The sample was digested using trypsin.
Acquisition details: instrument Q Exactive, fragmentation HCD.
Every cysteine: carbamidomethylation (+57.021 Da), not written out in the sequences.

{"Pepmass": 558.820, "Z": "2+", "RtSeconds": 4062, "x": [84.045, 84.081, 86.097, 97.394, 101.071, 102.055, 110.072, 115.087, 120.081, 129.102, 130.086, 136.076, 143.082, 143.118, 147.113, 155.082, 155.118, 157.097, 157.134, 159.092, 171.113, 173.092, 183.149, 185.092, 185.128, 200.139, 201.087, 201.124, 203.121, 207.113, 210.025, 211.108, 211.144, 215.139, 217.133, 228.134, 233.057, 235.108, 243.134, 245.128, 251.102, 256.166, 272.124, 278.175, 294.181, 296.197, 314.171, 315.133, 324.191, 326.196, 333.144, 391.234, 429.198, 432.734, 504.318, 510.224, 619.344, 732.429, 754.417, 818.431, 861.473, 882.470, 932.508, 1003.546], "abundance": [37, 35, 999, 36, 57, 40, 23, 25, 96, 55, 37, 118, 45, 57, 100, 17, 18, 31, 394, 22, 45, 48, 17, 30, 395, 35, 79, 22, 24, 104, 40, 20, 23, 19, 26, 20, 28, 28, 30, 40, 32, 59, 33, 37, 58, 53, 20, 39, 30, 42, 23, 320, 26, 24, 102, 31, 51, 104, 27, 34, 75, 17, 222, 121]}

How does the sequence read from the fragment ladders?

A neutral mass of 1115.625 Da follows from the precursor at m/z 558.820 with charge 2+.

y ladder (C-terminus first), start = water + proton (19.018):
y1 147.113: +128.095 = K
y2 294.181: +147.068 = F
y3 391.234: +97.053 = P
y4 504.318: +113.084 = L/I
y5 619.344: +115.026 = D
y6 732.429: +113.085 = L/I
y7 861.473: +129.044 = E
y8 932.508: +71.035 = A
y9 1003.546: +71.038 = A
Delta (MH+ - last y): 113.09 = L/I

b series | from N-terminus | start H+ (1.007):
b2 185.128: +184.121 = tentatively A + L/I, order unknown
b3 256.166: +71.038 = A

Answer: the peptide is IAAELDLPFK, with calculated mass 1115.623 Da. These steps cannot tell L from I.

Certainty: almost certain
Peak identities: y1 147.113 | y2 294.181 | y3 391.234 | y4 504.318 | y5 619.344 | y6 732.429 | y7 861.473 | y8 932.508 | y9 1003.546 | b2 185.128 | b3 256.166 | y1-H2O 129.102 | y1-NH3 130.086 | a2 157.134 | int(AA-CO) 115.087 | int(AA) 143.082 | int(AE-CO) 173.092 | int(LP-CO) 183.149 | int(AE) 201.087 | int(LP) 211.144 | int(EL-CO) 215.139 | int(PF-CO) 217.133 | int(EL) 243.134 | int(PF) 245.128 | int(AAE) 272.124 | int(AEL) 314.171 | int(AELD) 429.198 | imm. E-H2O 84.045 | imm. K-NH3 84.081 | imm. L/I 86.097 | imm. E 102.055 | imm. F 120.081